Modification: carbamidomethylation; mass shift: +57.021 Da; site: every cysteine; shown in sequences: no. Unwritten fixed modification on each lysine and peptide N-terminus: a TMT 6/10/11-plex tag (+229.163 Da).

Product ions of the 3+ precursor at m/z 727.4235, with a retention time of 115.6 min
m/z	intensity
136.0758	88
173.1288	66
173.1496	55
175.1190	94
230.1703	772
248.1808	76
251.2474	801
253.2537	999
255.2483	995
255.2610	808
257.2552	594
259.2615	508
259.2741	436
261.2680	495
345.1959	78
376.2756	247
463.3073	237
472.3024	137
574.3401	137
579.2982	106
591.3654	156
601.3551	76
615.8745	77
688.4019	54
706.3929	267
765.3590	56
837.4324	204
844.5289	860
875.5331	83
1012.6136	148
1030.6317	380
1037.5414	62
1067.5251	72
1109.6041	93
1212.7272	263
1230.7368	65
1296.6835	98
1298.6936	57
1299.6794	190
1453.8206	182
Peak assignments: 376.2756 = y1; 463.3073 = y2; 591.3654 = y3; 706.3929 = y4; 837.4324 = y5; 1037.5414 = y7; 844.5289 = b4; 472.3024 = b5^2; 1030.6317 = b6; 1230.7368 = b8; 615.8745 = b8^2; 574.3401 = y3-17; 1012.6136 = b6-18; 1212.7272 = b8-18; 230.1703 = intact tag
Top candidate: KAADVSLSLMDQSK
Confidence: 99%
Lower-ranked matches: n/a
Error: -0.2 ppm; Bonds covered: 10 of 13; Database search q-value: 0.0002; Protein: Vitellogenin domain-containing protein (MGAL_10B068583, A0A8B6DJL7); Protein's organism: Mytilus galloprovincialis; Precursor neutral mass: 2179.249 Da

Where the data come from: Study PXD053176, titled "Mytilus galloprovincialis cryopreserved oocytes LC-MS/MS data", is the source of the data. In terms of species, the sample is from Mytilus galloprovincialis. The protease used was trypsin. Instrument | LTQ Orbitrap Elite.